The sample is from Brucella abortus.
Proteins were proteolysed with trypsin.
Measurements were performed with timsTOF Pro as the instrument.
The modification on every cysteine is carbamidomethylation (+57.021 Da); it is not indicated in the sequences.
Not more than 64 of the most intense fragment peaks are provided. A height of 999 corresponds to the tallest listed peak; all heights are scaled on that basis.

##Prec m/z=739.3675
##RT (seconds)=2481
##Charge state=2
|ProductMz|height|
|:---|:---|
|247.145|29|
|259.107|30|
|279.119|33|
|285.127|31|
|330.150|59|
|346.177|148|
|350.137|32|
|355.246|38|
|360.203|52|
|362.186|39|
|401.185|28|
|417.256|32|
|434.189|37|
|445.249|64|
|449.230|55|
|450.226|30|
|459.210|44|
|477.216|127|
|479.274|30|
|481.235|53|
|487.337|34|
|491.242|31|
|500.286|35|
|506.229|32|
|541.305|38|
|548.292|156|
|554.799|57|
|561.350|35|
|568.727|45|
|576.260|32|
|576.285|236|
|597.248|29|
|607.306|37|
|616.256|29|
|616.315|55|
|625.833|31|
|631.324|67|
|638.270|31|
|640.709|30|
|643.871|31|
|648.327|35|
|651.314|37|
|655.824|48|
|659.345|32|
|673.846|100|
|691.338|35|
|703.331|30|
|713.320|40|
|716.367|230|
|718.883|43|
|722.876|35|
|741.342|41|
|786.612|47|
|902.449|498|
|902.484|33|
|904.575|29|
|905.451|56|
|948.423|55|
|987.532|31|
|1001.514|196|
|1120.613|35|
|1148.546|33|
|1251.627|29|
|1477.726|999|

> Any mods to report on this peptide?
No modification to report.

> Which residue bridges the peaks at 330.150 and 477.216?
The step is 147.066; phenylalanine (F) has residue mass 147.068 and matches it.

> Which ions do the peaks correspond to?
  360.203 y3 +NAR
  659.345 y6 +EAV
  716.367 y7 +G
  902.449 y8 +W
  1001.514 y9 +V
  673.846 y12++ +PTF
  330.150 b3 +MPT
  477.216 b4 +F
  576.285 b5 +V
  948.423 b8 +WGE
  616.315 y11-H2O++
  459.210 b4-H2O
  548.292 a5
  1477.726 prec
  346.177 int PTF
  631.324 int PTFVW

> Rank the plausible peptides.
MPTFVWGEAVNAR - very strong, 99%

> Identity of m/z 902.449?
m/z: 902.449 | Ion: y8 | Description: the last 8 residues (WGEAVNAR), charge 1+

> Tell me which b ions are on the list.
b3, b4, b5 and b8.

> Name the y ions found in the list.
y3, y6, y7, y8, y9 and y12.

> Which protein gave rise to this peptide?
Saccharopine dehydrogenase NADP binding domain-containing protein (BruAb2_1086, Q576H5), residues 278 to 290.